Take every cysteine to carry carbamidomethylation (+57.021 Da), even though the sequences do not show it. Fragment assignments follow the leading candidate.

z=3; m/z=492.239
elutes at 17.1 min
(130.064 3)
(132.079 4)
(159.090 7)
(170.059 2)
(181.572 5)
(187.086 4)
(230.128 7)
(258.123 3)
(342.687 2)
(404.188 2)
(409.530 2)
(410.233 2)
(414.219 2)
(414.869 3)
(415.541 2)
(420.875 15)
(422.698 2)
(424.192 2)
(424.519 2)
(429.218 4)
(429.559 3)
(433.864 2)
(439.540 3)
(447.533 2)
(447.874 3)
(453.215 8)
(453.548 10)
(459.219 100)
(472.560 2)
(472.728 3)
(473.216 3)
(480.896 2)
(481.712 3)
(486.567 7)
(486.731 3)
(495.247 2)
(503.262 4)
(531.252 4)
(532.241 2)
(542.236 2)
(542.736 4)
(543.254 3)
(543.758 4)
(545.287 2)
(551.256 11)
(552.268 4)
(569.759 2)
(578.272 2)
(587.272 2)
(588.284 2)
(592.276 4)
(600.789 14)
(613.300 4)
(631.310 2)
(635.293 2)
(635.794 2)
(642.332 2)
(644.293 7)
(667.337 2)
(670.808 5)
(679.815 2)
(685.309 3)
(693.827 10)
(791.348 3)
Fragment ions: [(503.262, "y4"), (631.310, "y5 +Q"), (791.348, "y6 +C"), (531.252, "y8(2+) +NR"), (258.123, "b2 +AW"), (414.219, "b3 +R"), (342.687, "b5(2+) +NR"), (422.698, "b6(2+) +C"), (486.731, "b7(2+) +Q"), (543.758, "b8(2+) +N"), (613.300, "y5-18"), (600.789, "y9-17(2+)"), (693.827, "y10-17(2+)"), (667.337, "b5-17"), (670.808, "b10-17(2+)"), (230.128, "a2"), (486.567, "precursor-17(3+)"), (159.090, "Imm-W")]
Proposed sequence: AWRNRCQNRDV
P(correct): 0.99
PTMs: only the fixed ones
Elemental formula: C59H95N25O18S
Bonds covered: 6 of 10
Species: Homo sapiens
Observed mass: 1473.695 Da
Stretches of unproven order: A1-W2, N4-R5, R9-V11

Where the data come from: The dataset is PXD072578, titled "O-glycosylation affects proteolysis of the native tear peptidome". Sample species: Homo sapiens. Sample conditions: material: tear fluid; extract: endogenous peptides (10 kDa filtrate). No protease was used to prepare these peptides. Fragment spectra were generated by HCD and measured on Orbitrap Eclipse.